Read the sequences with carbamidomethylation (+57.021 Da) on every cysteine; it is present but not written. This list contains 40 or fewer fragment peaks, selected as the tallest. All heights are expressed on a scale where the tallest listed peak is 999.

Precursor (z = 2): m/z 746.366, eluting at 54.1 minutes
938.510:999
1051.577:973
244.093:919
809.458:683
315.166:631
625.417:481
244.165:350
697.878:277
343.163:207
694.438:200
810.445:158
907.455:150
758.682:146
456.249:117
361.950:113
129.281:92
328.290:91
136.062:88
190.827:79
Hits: {"AGDVLEDS[+79.9663]PKRPK": "99%"}
Modified residues: phosphorylation on S8
Elemental formula: C60H103N18O24P
Calculated mass: 1490.7130 Da
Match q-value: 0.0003
Protein: Hepatoma-derived growth factor (Hdgf, P51859)
Taxon: Mus musculus
Stretches of unproven order: A1-D3, D7-S8, P9-R11, P12-K13
Peak assignments:
938.510:999 = y8-H3PO4
1051.577:973 = y9-H3PO4
244.093:919 = b3
809.458:683 = y7-H3PO4
315.166:631 = a4
625.417:481 = y5
244.165:350 = y2
697.878:277 = n/a
343.163:207 = b4
694.438:200 = y6-H3PO4
810.445:158 = n/a
907.455:150 = y7
758.682:146 = n/a
456.249:117 = b5
361.950:113 = n/a
129.281:92 = n/a
328.290:91 = n/a
136.062:88 = n/a
190.827:79 = n/a

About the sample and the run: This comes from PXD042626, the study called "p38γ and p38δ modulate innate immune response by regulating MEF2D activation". The biological source of the sample is Mus musculus. The study asks which substrates the alternative p38 kinases p38γ and p38δ phosphorylate in LPS-stimulated macrophages, using mice expressing kinase-inactive p38γ and lacking p38δ (KIKO), double knockout mice and wild type. Peritoneal macrophages, unstimulated or LPS-stimulated, were compared by phosphoproteomics in triplicate. Proteins were subjected to digestion with trypsin. The experiment used Q Exactive HF as its mass spectrometer.